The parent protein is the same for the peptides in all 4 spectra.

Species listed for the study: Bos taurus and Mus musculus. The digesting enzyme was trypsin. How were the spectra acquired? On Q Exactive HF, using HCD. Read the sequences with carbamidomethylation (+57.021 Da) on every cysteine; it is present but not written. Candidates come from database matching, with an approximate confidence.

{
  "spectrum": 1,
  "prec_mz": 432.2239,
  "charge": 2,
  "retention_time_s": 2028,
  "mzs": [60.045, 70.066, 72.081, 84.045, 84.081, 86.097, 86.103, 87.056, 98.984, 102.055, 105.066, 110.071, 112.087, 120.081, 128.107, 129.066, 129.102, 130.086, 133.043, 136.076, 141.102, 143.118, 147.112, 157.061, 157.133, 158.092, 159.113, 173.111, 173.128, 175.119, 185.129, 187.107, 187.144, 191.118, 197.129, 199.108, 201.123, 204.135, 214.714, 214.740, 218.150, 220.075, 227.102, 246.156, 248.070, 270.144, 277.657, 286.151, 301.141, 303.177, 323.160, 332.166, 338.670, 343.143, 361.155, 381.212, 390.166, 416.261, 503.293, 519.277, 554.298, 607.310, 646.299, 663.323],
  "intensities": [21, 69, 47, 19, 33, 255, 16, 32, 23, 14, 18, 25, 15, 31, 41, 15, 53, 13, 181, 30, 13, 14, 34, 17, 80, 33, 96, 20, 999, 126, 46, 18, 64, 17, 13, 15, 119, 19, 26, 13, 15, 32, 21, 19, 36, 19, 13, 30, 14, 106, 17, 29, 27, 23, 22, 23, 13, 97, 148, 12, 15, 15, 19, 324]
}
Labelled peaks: 175.119 (y(1)), 246.156 (y(2)), 303.177 (y(3)), 416.261 (y(4)), 503.293 (y(5)), 663.323 (y(6)), 332.166 (y(6)++), 201.123 (b(2)), 361.155 (b(3)), 158.092 (y(1)-NH3), 286.151 (y(3)-NH3), 646.299 (y(6)-NH3), 323.160 (y(6)-H2O++), 343.143 (b(3)-H2O), 60.045 (a(1)), 173.128 (a(2)), 129.066 (int GA), 220.075 (int CS-CO), 248.070 (int CS), 86.097 (immonium L/I), 112.087 (immonium R-NH3), 133.043 (immonium C(cam))
Candidate: SICSLGAR (confident)

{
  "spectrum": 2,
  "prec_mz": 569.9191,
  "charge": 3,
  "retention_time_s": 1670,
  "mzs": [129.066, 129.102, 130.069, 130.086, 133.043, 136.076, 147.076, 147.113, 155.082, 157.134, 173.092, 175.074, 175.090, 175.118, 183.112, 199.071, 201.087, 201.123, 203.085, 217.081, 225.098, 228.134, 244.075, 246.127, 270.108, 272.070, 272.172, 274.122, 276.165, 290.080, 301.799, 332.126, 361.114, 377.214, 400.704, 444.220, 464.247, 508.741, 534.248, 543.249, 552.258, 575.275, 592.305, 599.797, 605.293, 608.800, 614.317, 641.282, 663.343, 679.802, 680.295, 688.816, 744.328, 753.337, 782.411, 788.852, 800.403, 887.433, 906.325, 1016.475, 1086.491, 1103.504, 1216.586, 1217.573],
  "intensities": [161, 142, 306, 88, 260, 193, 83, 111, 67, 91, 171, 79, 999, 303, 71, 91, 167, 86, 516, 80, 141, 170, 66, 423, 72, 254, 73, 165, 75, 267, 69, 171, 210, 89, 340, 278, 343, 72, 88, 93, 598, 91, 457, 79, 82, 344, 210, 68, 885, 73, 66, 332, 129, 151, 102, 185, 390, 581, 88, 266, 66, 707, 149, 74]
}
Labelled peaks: 175.118 (y(1)), 276.165 (y(2)), 377.214 (y(3)), 464.247 (y(4)), 592.305 (y(5)), 663.343 (y(6)), 800.403 (y(7)), 400.704 (y(7)++), 887.433 (y(8)), 444.220 (y(8)++), 1016.475 (y(9)), 508.741 (y(9)++), 1103.504 (y(10)), 552.258 (y(10)++), 1216.586 (y(11)), 608.800 (y(11)++), 688.816 (y(12)++), 753.337 (y(13)++), 788.852 (y(14)++), 203.085 (b(2)), 332.126 (b(3)), 575.275 (y(5)-NH3), 1086.491 (y(10)-NH3), 543.249 (y(10)-H2O++), 599.797 (y(11)-H2O++), 680.295 (y(12)-NH3++), 744.328 (y(13)-H2O++), 175.090 (a(2)), 173.092 (int AE-CO), 183.112 (int LS-H2O), 199.071 (int SE-H2O), 201.087 (int AE), 201.123 (int LS), 217.081 (int SE), 225.098 (int SH), 246.127 (int CL-CO), 272.070 (int EC-H2O), 274.122 (int CL), 290.080 (int EC), 133.043 (immonium C(cam))
Candidate: MAECLSESHAQSTTR (confident)

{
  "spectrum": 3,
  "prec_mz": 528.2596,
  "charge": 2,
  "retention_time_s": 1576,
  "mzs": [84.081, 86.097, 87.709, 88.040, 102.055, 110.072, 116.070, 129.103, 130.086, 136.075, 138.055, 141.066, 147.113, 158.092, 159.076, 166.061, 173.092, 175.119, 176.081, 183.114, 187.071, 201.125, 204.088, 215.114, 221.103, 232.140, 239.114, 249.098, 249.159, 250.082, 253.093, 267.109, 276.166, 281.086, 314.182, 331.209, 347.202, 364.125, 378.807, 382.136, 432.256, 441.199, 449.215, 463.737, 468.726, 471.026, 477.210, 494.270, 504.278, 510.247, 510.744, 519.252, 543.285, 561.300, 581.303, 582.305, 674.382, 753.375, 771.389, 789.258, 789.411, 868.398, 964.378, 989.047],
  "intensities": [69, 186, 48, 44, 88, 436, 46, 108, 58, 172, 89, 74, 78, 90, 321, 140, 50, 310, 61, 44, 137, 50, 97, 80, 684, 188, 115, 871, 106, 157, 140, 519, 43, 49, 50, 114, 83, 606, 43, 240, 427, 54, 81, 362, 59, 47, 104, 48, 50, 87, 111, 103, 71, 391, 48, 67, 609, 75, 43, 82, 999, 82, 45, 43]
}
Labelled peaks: 175.119 (y(1)), 232.140 (y(2)), 331.209 (y(3)), 432.256 (y(4)), 561.300 (y(5)), 674.382 (y(6)), 789.411 (y(7)), 463.737 (y(8)++), 267.109 (b(2)), 382.136 (b(3)), 441.199 (b(8)++), 158.092 (y(1)-NH3), 215.114 (y(2)-NH3), 314.182 (y(3)-NH3), 543.285 (y(5)-H2O), 249.098 (b(2)-H2O), 364.125 (b(3)-H2O), 477.210 (b(4)-H2O), 102.055 (a(1)), 239.114 (a(2)), 519.252 (precursor-H2O++), 183.114 (int TV-H2O), 201.125 (int TV), 253.093 (int HD), 86.097 (immonium L/I), 88.040 (immonium D), 110.072 (immonium H)
Candidate: EHDLETVGR (confident)

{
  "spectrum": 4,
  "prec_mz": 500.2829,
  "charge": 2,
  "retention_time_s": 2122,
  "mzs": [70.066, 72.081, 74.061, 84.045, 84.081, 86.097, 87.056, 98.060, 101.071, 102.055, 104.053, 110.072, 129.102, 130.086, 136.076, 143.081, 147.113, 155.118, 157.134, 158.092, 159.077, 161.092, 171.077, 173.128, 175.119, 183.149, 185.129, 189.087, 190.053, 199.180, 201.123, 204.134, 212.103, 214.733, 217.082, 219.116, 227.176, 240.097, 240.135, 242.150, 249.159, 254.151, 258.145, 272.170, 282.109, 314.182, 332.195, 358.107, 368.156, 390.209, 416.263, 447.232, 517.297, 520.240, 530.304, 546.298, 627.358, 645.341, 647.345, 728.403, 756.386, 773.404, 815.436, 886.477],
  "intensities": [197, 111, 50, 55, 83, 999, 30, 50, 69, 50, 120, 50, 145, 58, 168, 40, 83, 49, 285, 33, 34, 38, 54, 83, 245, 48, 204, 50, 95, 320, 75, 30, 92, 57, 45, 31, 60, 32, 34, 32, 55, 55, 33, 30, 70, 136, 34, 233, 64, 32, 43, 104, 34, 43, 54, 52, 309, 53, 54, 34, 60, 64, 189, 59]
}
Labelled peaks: 175.119 (y(1)), 416.263 (y(3)), 530.304 (y(4)), 627.358 (y(5)), 314.182 (y(5)++), 728.403 (y(6)), 815.436 (y(7)), 886.477 (y(8)), 185.129 (b(2)), 158.092 (y(1)-NH3), 254.151 (b(3)-H2O), 157.134 (a(2)), 159.077 (int AS), 161.092 (int ST-CO), 171.077 (int ST-H2O), 189.087 (int ST), 212.103 (int PN), 242.150 (int LQ), 70.066 (immonium P), 74.061 (immonium T), 84.045 (immonium Q-NH3), 86.097 (immonium L/I), 87.056 (immonium N), 101.071 (immonium Q)
Candidate: LASTPNLQR (confident)

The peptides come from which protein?
Potassium voltage-gated channel subfamily V member 2 (Kcnv2, Q8CFS6, Mus musculus).

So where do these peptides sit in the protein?
SICSLGAR (36-43), LASTPNLQR (329-337), EHDLETVGR (377-385), MAECLSESHAQSTTR (545-559).

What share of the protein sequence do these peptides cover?
The sequence coverage is 41 of 562 residues, equal to 7%.